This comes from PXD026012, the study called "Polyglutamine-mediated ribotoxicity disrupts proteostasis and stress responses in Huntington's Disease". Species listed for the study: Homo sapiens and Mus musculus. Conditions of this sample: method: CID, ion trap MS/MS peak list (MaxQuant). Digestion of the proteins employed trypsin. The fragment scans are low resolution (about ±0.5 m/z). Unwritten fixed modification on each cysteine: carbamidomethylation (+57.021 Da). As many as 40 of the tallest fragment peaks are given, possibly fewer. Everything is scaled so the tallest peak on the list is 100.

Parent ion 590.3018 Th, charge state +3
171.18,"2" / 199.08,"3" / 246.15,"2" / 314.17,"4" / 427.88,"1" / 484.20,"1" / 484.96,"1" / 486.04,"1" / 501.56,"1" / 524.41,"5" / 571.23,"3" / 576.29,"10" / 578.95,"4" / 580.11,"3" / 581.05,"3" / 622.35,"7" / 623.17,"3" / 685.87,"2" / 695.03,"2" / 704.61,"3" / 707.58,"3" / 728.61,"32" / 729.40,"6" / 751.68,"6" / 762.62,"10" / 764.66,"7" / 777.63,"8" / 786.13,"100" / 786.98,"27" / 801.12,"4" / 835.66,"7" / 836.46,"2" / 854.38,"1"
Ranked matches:
- VVDPFSK(+43.01)KDWYDVK (long shot, 20%)
- VVDPFSKK(+43.01)DWYDVK (long shot, 15%)
Same sequence; the site is what is uncertain.
Explained peaks (first sequence):
- 199.08: b2
- 246.15: y2
- 314.17: b3
- 728.61: y11(2+)
- 762.62: b12(2+)
- 786.13: y12(2+)
- 835.66: y13(2+)